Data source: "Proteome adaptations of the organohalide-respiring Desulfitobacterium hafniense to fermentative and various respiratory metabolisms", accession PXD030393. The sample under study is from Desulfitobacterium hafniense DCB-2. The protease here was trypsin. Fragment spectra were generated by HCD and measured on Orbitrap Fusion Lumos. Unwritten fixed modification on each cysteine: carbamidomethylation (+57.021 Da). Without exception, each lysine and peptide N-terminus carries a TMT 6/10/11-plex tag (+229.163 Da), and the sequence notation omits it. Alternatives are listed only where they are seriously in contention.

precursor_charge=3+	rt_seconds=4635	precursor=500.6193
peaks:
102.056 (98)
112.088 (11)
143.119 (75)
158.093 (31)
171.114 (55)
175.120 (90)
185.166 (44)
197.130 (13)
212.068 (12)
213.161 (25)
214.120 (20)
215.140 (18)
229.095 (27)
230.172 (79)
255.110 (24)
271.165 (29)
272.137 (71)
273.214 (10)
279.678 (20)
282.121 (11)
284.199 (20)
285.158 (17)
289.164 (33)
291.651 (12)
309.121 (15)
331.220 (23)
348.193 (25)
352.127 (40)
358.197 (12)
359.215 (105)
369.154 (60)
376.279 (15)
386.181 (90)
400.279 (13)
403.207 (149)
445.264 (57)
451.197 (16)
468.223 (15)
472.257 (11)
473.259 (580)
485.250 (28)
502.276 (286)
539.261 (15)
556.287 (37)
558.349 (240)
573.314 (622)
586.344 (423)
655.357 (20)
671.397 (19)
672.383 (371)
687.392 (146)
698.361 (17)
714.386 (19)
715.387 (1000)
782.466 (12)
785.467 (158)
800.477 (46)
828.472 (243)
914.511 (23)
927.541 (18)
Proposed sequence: ENIEIVAVNNR
Certainty: 99%
Alternatives: none
PTMs: only the fixed ones | Molecular formula: C61[13C]4H111N18[15N]O21 | Calculated monoisotopic mass: 1498.8306 Da | Share of listed intensity explained: 93% | Organism: Desulfitobacterium hafniense | Order not shown by the fragments: none
Labelled peaks:
b4+	715.387
y5+	573.314
b2+	473.259
b3+	586.344
y6+	672.383
y4+	502.276
b5+	828.472
a3+	558.349
y7+	785.467
y3+	403.207
a4+	687.392
b1+	359.215
Imm-E	102.056
y3-NH3+	386.181
y1+	175.120
intact tag	230.172
VA-CO internal	143.119
y2-NH3+	272.137
a2+	445.264
VA internal	171.114
a5+	800.477
IV-CO internal	185.166
y5-NH3+	556.287
y2+	289.164
y1-NH3+	158.093
y4-NH3+	485.250
NN internal	229.095
IV internal	213.161
a1+	331.220
y8+	914.511
VN internal	214.120
y6-NH3+	655.357
IVA internal	284.199
b6+	927.541
AVN internal	285.158
b4-NH3+	698.361
Imm-R-NH3	112.088